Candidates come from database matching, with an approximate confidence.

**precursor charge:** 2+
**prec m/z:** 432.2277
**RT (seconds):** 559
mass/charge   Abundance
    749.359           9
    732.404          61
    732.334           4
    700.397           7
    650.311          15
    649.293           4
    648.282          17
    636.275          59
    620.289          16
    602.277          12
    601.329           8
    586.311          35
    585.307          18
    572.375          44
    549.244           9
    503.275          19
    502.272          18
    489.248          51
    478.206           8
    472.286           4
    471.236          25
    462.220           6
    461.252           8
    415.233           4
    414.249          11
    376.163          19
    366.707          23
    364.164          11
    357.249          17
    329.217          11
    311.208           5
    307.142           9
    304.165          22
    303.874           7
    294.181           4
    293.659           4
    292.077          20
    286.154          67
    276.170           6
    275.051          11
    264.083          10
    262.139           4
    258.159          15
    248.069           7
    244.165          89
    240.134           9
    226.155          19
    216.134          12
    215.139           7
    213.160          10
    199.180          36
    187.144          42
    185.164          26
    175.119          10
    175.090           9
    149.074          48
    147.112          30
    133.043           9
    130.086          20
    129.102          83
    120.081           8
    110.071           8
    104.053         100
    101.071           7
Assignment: MC(cam)SKLPK (prob. 0.99)
Formula: C36H66N10O10S2
Explained intensity: 48%
Bond coverage: 5 of 6
Source protein: Prosaposin (PSAP, P07602)
Species: Homo sapiens
Measured neutral mass: 862.441 Da
Stretches of unproven order: S3-K4
Annotated peaks: 147.112 y1 | 244.165 y2 | 357.249 y3 | 572.375 y5 | 732.404 y6 | 366.707 y6++ | 292.077 b2 | 620.289 b5 | 129.102 y1-H2O | 130.086 y1-NH3 | 226.155 y2-H2O | 602.277 b5-H2O | 264.083 a2 | 311.208 int. SKL-H2O | 329.217 int. SKL | 376.163 int. C(cam)SK | 489.248 int. C(cam)SKL | 104.053 imm M | 133.043 imm C(cam)

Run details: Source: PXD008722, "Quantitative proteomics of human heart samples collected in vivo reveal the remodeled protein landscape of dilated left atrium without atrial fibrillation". The sample was sourced from Homo sapiens. Sample conditions: material: right atrium biopsy; clinical group: mitral valve regurgitation; fraction: 4. Digestion of the proteins employed trypsin. Tandem mass spectra were obtained on Q Exactive by means of HCD fragmentation.